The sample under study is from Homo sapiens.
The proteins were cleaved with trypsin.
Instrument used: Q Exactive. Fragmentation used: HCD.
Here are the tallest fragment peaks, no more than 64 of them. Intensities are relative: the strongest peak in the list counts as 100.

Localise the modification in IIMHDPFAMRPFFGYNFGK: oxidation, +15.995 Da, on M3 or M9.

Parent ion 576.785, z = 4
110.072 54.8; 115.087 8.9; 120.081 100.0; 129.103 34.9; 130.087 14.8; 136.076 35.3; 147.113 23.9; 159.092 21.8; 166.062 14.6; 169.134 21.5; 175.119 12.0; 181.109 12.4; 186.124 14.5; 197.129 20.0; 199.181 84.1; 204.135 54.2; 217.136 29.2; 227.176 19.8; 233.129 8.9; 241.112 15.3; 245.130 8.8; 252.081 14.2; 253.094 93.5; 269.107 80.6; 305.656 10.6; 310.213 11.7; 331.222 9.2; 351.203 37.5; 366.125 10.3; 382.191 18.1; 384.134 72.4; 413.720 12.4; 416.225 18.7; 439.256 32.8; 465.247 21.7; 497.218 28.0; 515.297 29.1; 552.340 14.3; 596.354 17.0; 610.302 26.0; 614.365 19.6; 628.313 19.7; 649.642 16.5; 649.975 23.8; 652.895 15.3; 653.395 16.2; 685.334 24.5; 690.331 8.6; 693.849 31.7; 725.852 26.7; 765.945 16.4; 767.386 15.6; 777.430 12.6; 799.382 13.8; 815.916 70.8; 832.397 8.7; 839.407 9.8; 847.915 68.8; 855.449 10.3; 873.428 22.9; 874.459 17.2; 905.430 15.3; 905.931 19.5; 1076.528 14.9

It is M9, and not M3, that fits b5 at 610.302, y12 2+ at 725.852 and y14 2+ at 847.915. The residue carrying it is M9: IIMHDPFAM[Oxidation]RPFFGYNFGK.

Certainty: 99%
Fragment annotation: imm H 110.07; imm F 120.08; y1-H2O 129.10; y1-NH3 130.09; imm Y 136.08; y1 147.11; y2-H2O 186.12; a2 199.18; y2 204.14; internal PF-CO 217.14; b2 227.18; y4 2+ 233.13; internal MH-CO 241.11; internal PF 245.13; internal HD 253.09; internal MH 269.11; b5 2+ 305.66; y3 351.20; internal IMH 382.19; internal MHD 384.13; y4 465.25; internal IMHD 497.22; b5 610.30; y5 628.31; y16 3+ 649.64; y16 3+ isotope 649.98; y6 685.33; y11 2+ 690.33; y12-CH4SO 2+ 693.85; y12 2+ 725.85; y13-CH4SO 2+ 767.39; y13 2+ 799.38; y14-CH4SO 2+ 815.92; y7 832.40; y14-NH3 2+ 839.41; y14 2+ 847.92; y15-CH4SO 2+ 873.43; y15 2+ 905.43; y15 2+ isotope 905.93; y9 1076.53